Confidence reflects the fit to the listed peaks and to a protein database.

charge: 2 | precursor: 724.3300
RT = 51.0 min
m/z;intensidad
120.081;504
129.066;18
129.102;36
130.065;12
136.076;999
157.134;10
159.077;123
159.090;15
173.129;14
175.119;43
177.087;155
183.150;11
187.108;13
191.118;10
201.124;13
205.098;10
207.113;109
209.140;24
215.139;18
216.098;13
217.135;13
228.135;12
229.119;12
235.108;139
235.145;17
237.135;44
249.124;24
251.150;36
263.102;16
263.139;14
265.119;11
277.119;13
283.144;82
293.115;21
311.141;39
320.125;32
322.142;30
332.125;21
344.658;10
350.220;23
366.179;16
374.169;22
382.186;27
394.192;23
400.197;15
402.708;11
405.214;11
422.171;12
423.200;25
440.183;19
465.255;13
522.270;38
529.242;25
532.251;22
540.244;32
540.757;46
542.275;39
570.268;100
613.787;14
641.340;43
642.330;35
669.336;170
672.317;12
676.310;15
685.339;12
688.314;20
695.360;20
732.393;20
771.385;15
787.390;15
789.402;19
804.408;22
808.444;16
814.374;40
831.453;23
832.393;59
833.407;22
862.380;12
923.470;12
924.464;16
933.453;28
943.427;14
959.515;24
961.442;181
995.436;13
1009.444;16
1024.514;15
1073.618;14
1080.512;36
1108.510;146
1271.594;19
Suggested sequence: FGDIHVYEFYAS (confident, 99%)
Modified residues: none | Molecular formula: C70H90N14O20 | Calculated mass: 1446.6456 Da | Error: -0.1 ppm | Backbone bonds with an ion: 8 of 11 | Protein match: Long-chain fatty acid transport protein 2 (Slc27a2, O35488) | Position in protein: 353-364 | Taxon: Mus musculus | Measured neutral mass: 1446.645 Da | Cleavage: one end was not made by the enzyme | Residues the ladder does not order: F1-G2, I4-H5, A11-S12
Annotation: y2 177.087; b2 205.098; b3 320.125; b5 570.268; b6 669.336; b7 832.393; b8 961.442; b9 1108.510; y2-H2O 159.077; y3-H2O 322.142; b8-H2O 943.427; a5 542.275; a6 641.340; a7 804.408; a8 933.453; a9 1080.512; DI-CO internal 201.124; YA-CO internal 207.113; HV-CO internal 209.140; DI internal 229.119; YA internal 235.108; VY-CO internal 235.145; HV internal 237.135; EF-CO internal 249.124; IH internal 251.150; VY internal 263.139; YE-CO internal 265.119; EF internal 277.119; FY-CO internal 283.144; YE internal 293.115; FY internal 311.141; IHV internal 350.220; DIH internal 366.179; HVY internal 400.197; YEF-H2O internal 422.171; GDIH internal 423.200; YEF internal 440.183; HVYE internal 529.242; imm. F 120.081; imm. Y 136.076

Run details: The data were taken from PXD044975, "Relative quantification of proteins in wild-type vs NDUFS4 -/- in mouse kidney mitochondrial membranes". Organism: Mus musculus. Sample conditions: material: kidney mitochondrial membranes; genotype: wild type; health: healthy; time: age 4-5 weeks. The enzyme used for digestion was trypsin. The fragmentation method was HCD, and the measurements were made on Q Exactive HF.